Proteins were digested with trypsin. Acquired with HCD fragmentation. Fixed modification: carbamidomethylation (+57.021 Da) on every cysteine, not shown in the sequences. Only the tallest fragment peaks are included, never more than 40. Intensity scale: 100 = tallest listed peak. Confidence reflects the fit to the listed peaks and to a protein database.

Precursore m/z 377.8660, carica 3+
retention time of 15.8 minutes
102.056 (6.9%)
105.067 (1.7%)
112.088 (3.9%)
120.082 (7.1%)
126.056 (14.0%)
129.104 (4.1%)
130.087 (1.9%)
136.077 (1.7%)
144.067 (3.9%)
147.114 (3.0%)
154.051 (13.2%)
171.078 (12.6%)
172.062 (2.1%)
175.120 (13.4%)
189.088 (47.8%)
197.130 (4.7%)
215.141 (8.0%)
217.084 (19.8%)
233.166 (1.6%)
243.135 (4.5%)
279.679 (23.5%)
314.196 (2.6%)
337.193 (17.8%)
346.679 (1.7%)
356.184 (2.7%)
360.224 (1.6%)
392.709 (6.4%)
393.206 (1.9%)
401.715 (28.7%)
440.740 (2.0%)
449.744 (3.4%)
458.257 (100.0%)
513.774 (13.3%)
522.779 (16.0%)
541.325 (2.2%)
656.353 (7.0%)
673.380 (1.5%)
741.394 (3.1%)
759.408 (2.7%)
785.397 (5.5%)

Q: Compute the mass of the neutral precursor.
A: Applying (m/z − 1.00728) × 3 yields 1130.576 Da.

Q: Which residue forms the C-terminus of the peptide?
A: Arginine (R)

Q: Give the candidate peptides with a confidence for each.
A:
* SELEDNIRR (0.99)

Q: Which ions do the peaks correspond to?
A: y7(2+) (458.257) | a2 (189.088) | y6(2+) (401.715) | y4(2+) (279.679) | b2 (217.084) | y5(2+) (337.193) | y8(2+) (522.779) | y1 (175.120) | y8-18(2+) (513.774) | internal EL-28 (215.141) | y5-17 (656.353) | immonium E (102.056) | y6-18(2+) (392.709) | y6-17 (785.397) | internal EL (243.135) | immonium R-17 (112.088) | y7-17(2+) (449.744) | y2-17 (314.196) | y4-17 (541.325) | y6-17(2+) (393.206) | y5 (673.380)